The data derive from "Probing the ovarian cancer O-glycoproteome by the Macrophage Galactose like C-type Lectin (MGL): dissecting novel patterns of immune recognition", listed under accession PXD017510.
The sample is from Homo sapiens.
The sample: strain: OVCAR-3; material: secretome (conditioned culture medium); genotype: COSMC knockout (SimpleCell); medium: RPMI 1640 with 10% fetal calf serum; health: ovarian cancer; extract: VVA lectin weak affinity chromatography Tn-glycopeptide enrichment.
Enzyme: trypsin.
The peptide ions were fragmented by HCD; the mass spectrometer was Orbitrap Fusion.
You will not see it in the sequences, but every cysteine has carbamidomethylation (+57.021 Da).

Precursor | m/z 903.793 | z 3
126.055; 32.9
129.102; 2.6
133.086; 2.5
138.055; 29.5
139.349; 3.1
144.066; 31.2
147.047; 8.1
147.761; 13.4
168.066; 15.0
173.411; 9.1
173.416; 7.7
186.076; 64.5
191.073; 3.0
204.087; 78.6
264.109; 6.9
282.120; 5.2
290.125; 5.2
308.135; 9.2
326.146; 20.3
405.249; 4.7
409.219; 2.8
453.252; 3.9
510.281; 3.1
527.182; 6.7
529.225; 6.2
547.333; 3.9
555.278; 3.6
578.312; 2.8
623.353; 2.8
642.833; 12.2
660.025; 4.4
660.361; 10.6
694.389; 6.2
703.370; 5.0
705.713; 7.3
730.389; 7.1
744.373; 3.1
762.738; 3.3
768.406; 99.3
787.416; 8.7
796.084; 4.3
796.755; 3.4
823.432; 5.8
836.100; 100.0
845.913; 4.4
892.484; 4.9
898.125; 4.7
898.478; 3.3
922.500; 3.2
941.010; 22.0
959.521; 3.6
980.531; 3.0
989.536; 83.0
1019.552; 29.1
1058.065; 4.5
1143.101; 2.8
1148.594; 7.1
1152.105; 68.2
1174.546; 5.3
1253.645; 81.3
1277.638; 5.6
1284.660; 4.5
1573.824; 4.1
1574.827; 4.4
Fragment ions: [(989.536, "y18++"), (1019.552, "y9+"), (941.010, "y17++"), (787.416, "y14++"), (705.713, "y19+++"), (1148.594, "y10+"), (694.389, "y6+"), (823.432, "y7+"), (1277.638, "y11+"), (703.370, "y12++"), (892.484, "y16++"), (898.125, "prec-NH3+++"), (405.249, "int PPPL"), (1058.065, "y19++"), (1574.827, "y14+ 13C"), (845.913, "b12++"), (660.025, "y18+++"), (1573.824, "y14+"), (555.278, "int PAKEE"), (922.500, "y8+"), (510.281, "y9++"), (980.531, "y18-H2O++"), (623.353, "y5+"), (409.219, "y3+")]
Peptide matches:
  S[+203.0794]T[+203.0794]HPPPLPAKEEPVEALTFSR | good
Modifications: an N-acetylhexosamine on S1 and an N-acetylhexosamine on T2; Molecular formula: C120H189N29O42; Bonds covered: 14 of 20; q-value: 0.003; Protein match: Latent-transforming growth factor beta-binding protein 1 (LTBP1, Q14766); Observed mass: 2708.357 Da; Residues whose order the peaks leave open: S1-T2, P6-L7, P8-A9, L17-T18, F19-R21